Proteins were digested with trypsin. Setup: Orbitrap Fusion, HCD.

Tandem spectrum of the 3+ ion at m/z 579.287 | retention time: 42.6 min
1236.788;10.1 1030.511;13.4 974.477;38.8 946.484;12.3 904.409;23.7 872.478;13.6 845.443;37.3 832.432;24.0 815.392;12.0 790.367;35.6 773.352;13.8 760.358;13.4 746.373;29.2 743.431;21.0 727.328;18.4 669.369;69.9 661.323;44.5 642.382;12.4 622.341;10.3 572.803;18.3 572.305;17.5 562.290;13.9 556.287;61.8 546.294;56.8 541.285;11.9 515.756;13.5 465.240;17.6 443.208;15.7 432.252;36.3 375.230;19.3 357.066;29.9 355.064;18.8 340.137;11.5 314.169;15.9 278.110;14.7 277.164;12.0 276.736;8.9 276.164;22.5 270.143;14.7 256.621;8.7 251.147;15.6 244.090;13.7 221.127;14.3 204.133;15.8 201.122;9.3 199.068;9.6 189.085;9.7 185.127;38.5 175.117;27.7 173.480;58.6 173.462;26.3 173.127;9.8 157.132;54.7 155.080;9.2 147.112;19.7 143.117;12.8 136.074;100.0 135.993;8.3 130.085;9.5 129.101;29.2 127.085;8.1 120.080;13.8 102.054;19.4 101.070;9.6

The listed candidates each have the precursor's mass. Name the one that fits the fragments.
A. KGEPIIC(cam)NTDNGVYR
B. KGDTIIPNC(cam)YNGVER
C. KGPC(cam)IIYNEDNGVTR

C; KGPC(cam)IIYNEDNGVTR.

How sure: 99%
Peak annotations: 136.07 imm(Y) | 669.37 b6 | 556.29 b5 | 546.29 y5 | 661.32 y6 | 432.25 y4 | 790.37 y7 | 175.12 y1 | 832.43 b7 | 904.41 y8 | 276.16 y2 | 102.05 imm(E) | 375.23 y3 | 727.33 y12(2+) | 443.21 b4 | 278.11 int(YN) | 773.35 y7-NH3 | 244.09 int(NE) | 946.48 b8 | 815.39 b7-NH3 | 173.13 int(VT-CO) | 201.12 int(VT) | 155.08 int(GP) | 127.09 int(GP-CO)